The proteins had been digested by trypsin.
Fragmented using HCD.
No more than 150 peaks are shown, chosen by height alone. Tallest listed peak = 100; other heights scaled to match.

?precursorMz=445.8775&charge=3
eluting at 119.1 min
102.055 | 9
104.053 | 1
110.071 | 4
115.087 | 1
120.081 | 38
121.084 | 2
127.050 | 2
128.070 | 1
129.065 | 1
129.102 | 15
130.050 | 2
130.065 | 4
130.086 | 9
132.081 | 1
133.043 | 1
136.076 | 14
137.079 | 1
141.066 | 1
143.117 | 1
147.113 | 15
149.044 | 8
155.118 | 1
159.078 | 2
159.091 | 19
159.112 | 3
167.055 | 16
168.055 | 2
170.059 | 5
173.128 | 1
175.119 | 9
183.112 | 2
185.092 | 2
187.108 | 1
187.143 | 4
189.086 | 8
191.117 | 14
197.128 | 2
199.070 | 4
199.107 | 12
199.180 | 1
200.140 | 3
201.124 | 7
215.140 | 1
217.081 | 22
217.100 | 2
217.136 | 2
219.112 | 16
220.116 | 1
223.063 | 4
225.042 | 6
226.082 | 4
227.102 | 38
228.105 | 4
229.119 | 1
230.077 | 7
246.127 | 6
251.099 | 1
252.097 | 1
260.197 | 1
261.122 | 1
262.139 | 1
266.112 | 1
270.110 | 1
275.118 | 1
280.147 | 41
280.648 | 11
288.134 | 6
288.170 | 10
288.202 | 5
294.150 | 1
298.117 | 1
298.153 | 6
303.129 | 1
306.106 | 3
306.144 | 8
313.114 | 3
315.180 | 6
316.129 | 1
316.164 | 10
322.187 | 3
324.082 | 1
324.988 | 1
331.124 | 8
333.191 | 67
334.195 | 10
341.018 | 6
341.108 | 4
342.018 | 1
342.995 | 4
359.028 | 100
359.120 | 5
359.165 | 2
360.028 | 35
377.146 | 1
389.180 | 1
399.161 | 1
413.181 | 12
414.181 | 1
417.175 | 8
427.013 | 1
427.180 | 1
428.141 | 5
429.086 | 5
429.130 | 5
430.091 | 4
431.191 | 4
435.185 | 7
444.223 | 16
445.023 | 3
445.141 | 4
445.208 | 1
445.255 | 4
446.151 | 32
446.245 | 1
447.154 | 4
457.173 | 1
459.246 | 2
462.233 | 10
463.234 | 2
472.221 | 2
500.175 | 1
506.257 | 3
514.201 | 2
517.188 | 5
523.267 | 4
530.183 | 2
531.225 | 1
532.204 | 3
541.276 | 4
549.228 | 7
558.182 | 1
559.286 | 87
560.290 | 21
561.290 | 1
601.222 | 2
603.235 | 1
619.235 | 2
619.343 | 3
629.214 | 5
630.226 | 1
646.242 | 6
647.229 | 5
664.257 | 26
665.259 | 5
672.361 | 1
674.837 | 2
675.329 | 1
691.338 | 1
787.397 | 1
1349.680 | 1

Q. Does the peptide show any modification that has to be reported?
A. Modifications to report: none.

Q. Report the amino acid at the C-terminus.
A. It is lysine (K).

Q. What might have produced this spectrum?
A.
#1 FASENDLPEWK, firm, 99%

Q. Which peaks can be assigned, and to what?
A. 102.055 immonium E; 120.081 immonium F; 121.084 immonium F 13C; 129.102 y1-H2O; 130.086 y1-NH3; 147.113 y1; 159.091 immonium W; 189.086 int(SE-CO); 191.117 a2; 199.070 int(SE-H2O); 199.107 int(PE-CO); 201.124 int(DL-CO); 217.081 int(SE); 219.112 b2; 220.116 b2 13C; 227.102 int(PE); 228.105 int(PE) 13C; 229.119 int(DL); 230.077 int(ND); 280.147 y4(2+); 280.648 y4(2+) 13C; 288.134 b3-H2O; 298.117 int(EW-H2O); 306.144 b3; 313.114 int(SEN-H2O); 315.180 y2-H2O; 316.129 int(EW); 316.164 y2-NH3; 331.124 int(SEN); 333.191 y2; 334.195 y2 13C; 341.108 int(END-H2O); 359.120 int(END); 413.181 int(PEW); 414.181 int(PEW) 13C; 417.175 b4-H2O; 435.185 b4; 444.223 y3-H2O; 446.151 int(SEND); 447.154 int(SEND) 13C; 462.233 y3; 463.234 y3 13C; 532.204 b5-NH3; 541.276 y4-H2O; 549.228 b5; 559.286 y4; 560.290 y4 13C; 561.290 y4 13C2; 646.242 b6-H2O; 647.229 b6-NH3; 664.257 b6; 665.259 b6 13C; 787.397 y6

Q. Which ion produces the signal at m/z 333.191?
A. The annotation at m/z 333.191 is y2, which stands for the last 2 residues (WK), charge 1+.